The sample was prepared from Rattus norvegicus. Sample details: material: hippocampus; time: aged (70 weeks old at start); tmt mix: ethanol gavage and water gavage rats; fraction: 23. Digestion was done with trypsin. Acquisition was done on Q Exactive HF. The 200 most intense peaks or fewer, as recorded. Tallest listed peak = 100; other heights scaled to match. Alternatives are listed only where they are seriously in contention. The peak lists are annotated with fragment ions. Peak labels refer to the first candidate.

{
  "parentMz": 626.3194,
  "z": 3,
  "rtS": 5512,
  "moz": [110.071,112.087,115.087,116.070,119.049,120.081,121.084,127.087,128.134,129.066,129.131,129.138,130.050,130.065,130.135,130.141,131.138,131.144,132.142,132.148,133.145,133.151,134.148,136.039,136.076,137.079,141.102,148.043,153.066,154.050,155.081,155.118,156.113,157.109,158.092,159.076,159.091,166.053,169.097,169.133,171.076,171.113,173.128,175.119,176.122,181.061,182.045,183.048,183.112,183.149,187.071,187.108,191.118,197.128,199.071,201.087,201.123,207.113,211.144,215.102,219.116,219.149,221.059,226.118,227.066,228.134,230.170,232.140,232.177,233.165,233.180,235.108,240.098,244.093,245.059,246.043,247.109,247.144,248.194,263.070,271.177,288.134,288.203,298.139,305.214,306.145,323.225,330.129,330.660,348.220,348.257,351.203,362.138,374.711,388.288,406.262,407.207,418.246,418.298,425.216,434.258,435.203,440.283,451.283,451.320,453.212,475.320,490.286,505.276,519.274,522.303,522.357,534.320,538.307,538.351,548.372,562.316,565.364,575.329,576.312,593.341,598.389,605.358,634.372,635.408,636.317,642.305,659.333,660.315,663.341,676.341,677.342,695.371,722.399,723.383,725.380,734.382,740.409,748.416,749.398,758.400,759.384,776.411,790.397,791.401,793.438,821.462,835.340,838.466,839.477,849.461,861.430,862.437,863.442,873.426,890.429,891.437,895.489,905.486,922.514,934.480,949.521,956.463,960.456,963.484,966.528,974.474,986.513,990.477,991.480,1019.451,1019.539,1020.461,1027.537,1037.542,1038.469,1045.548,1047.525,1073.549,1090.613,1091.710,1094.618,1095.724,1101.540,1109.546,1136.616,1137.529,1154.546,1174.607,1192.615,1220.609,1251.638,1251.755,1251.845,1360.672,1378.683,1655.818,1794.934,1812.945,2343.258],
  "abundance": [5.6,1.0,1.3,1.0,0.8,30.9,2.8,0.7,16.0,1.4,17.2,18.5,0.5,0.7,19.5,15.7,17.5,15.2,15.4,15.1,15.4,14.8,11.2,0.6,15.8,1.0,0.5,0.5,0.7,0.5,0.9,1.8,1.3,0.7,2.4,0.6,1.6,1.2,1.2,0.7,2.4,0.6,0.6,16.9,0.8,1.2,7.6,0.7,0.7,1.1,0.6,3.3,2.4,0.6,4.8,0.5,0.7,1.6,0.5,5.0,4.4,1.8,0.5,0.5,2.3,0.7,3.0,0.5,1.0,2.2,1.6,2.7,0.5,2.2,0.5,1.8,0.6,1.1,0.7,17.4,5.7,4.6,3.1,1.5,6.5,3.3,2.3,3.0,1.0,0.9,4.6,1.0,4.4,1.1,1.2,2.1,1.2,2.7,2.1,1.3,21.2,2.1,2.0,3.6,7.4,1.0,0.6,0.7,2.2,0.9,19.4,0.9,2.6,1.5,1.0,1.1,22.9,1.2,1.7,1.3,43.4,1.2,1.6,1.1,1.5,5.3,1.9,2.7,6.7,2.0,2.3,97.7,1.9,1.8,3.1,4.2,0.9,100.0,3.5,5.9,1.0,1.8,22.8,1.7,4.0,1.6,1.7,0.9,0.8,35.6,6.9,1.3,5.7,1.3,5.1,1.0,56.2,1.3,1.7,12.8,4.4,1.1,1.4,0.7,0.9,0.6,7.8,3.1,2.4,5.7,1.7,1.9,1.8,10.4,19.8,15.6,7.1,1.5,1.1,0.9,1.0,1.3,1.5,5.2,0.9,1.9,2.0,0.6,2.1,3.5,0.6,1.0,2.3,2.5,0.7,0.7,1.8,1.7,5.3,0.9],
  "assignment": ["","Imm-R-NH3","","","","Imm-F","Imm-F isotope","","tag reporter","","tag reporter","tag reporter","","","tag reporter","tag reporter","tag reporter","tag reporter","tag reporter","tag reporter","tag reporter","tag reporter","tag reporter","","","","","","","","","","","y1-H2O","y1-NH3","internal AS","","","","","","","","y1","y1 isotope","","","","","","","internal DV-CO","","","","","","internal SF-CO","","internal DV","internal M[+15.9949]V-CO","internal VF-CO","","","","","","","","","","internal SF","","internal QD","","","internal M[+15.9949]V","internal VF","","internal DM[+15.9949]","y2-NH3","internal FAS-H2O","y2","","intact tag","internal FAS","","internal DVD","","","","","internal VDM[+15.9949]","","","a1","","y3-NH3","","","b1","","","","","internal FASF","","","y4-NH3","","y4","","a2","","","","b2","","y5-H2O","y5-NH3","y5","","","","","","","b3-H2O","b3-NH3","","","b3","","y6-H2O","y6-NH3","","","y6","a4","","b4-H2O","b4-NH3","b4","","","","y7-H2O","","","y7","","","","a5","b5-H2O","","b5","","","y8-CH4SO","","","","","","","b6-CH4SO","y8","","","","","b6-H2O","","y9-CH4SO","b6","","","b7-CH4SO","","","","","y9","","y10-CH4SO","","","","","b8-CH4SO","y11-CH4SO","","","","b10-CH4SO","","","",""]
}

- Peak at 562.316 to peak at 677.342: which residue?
  Subtraction gives 115.026, which matches the residue mass of aspartate (D) (115.027).

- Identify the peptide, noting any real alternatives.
  [+304.2071]-EQDVDM[+15.9949]VFASFIR
Reliability: 0.99

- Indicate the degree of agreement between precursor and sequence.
  Expected m/z 626.3193; deviation +0.1 ppm.

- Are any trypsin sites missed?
  None.